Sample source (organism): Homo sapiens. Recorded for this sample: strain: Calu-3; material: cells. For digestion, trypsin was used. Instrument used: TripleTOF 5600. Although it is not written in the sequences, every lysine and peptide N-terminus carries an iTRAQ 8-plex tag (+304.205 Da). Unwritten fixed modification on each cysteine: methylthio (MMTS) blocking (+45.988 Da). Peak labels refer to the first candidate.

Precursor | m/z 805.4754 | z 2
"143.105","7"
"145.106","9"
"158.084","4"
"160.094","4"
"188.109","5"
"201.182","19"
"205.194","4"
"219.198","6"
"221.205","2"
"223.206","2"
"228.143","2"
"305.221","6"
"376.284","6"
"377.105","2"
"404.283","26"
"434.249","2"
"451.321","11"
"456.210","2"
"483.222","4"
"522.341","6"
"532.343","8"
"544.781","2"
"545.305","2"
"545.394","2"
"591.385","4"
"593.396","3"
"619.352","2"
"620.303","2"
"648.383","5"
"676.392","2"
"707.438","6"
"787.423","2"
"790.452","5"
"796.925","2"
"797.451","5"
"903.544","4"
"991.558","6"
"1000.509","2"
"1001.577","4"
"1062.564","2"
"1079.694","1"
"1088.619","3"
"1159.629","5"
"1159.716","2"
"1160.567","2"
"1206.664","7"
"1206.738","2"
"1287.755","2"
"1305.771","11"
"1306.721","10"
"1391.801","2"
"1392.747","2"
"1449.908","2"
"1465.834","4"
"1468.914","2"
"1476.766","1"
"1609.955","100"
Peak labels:
| m/z | ion |
|---|---|
| 376.284 | a1 |
| 404.283 | b1 |
| 451.321 | y1 |
| 532.343 | b2 |
| 591.385 | a3 |
| 593.396 | y3 |
| 676.392 | b4 |
| 707.438 | y4 |
| 790.452 | b5 |
| 1088.619 | b8 |
| 1159.629 | b9 |
| 1206.664 | y9 |
| 1609.955 | p |
Proposed peptide: VQSGNINAAK
Chance of being right: 99%
Other contenders: nothing close
Modified residues: only the fixed ones
Formula: C55[13C]14H120N20[15N]2O21
Theoretical neutral mass: 1608.9409 Da
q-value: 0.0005
Organism: Homo sapiens
Measured neutral mass: 1608.936 Da
Residues whose order the peaks leave open: S3-G4